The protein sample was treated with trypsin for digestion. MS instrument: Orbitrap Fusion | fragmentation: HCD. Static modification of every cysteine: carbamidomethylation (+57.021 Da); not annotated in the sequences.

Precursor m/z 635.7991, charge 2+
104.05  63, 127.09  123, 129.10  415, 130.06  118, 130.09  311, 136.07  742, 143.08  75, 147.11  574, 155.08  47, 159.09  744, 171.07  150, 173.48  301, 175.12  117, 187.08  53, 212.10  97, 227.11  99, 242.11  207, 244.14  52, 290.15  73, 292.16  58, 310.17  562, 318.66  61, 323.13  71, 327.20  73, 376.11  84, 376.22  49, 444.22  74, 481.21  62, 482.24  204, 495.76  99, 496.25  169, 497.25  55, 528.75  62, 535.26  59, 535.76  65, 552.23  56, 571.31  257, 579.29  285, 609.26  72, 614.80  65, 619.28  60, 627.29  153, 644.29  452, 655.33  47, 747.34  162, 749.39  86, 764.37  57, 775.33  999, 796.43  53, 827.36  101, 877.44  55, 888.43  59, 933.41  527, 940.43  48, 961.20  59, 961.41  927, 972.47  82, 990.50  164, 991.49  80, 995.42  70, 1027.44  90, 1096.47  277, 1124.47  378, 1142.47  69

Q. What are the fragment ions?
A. 104.05: imm M; 129.10: y1-H2O+; 130.09: y1-NH3+; 136.07: imm Y; 147.11: y1+; 159.09: imm W; 227.11: b2-NH3+; 244.14: b2+; 292.16: y2-H2O+; 310.17: y2+; 444.22: b4+; 481.21: b8++; 496.25: y3+; 497.25: b5-H2O+; 627.29: y4+; 644.29: b6+; 747.34: a7+; 775.33: b7+; 827.36: y6+; 933.41: a8+; 961.41: b8+; 1027.44: y8+; 1124.47: b9+

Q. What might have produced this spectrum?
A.
  SRAEAEMWYK [99%]

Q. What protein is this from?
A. Keratin, type II cytoskeletal 8 (H4Q32_015947, A0ABQ8LGT7), residues 353 to 362; it is shared, with other genes numbering 1.

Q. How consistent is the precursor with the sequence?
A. From the calculated m/z, 635.7979, an error of +1.9 ppm follows.